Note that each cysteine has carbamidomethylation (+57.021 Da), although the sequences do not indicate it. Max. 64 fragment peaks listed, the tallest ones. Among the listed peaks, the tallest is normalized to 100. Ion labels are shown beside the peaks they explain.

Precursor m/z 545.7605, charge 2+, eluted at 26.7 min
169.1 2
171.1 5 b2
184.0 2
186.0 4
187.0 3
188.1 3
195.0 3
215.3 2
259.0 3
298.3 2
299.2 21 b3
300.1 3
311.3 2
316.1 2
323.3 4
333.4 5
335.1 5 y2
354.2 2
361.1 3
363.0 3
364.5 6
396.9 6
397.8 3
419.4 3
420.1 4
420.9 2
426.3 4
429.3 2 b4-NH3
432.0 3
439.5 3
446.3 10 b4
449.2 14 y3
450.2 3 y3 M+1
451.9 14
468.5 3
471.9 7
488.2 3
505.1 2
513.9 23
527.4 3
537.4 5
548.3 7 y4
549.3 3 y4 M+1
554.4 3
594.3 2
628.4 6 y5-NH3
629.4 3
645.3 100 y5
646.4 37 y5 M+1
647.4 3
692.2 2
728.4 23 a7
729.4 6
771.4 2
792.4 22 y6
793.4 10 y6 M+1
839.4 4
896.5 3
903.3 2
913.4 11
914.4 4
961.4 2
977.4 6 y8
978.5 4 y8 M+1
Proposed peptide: LGQM[+15.9949]PVNCR - high
PTMs: oxidation on M4; Calculated monoisotopic mass: 1089.5059 Da; Explained intensity: 59%; Cleavages seen: 7 of 8

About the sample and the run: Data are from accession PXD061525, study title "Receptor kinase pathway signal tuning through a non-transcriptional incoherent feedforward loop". The sample derives from Arabidopsis thaliana. Sample conditions: treatment: CLE45 peptide; material: roots; dose: 20 nM; time: 3 h treatment; extract: anti-GFP immunoprecipitate, gel lane 15-250 kDa. Proteolysis: trypsin. The instrument was Orbitrap Fusion. Fragment m/z values are accurate only to about 0.5.